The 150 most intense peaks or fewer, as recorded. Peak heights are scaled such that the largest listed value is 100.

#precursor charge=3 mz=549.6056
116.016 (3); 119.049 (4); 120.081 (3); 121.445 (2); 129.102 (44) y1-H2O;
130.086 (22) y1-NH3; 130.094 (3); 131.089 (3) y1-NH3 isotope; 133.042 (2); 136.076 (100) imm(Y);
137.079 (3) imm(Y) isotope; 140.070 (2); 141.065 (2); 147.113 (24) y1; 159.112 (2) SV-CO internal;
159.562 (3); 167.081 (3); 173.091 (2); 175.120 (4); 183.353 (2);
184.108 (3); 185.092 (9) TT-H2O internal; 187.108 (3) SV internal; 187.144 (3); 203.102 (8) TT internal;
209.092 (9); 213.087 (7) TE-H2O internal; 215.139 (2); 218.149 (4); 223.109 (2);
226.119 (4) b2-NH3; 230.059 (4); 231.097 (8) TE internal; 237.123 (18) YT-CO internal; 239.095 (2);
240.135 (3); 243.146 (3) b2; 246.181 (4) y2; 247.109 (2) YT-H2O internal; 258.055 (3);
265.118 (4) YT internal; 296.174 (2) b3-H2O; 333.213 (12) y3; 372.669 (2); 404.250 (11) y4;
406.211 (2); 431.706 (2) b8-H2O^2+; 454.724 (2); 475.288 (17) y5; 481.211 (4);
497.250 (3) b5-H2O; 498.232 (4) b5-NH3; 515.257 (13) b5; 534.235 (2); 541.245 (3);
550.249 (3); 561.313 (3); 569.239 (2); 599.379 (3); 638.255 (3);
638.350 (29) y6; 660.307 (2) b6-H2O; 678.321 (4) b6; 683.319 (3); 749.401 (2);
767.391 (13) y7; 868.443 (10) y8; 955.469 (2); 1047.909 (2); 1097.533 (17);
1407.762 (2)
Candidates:
  NKANSYTTEYAASVK	99%
PTMs: none; Formula: C71H111N19O26; Mass error: +0.1 ppm; Bonds covered: 11 of 14; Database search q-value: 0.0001; From protein: Immunoglobulin heavy variable 3-72 (IGHV3-72, A0A0B4J1Y9); Organism: Homo sapiens

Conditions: The sample was prepared from Homo sapiens. The protease used was trypsin. Instrument of acquisition: Q Exactive. The software merged each recognised isotope cluster into one peak at charge 1.